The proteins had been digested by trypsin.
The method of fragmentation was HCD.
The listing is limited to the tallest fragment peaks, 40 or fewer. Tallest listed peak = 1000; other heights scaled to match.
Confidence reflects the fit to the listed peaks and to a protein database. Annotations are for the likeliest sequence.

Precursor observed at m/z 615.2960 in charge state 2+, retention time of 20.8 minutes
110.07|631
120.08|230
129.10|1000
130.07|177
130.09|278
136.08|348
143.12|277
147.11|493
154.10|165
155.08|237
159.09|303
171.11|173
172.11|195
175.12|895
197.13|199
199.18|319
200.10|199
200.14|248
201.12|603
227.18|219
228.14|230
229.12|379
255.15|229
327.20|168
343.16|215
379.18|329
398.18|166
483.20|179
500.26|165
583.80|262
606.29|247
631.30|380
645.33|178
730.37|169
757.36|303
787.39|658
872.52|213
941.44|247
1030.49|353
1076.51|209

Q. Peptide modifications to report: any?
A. No reportable modification.

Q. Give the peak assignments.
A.
110.07 → immonium H
159.09 → immonium W
172.11 → a2
175.12 → y1
200.10 → b2
483.20 → b5-NH3
500.26 → y4
606.29 → precursor-H2O 2+
631.30 → y5
730.37 → y6
787.39 → y7
1030.49 → y9

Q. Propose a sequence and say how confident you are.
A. QAGWGVMTSHR
Posterior probability: 99%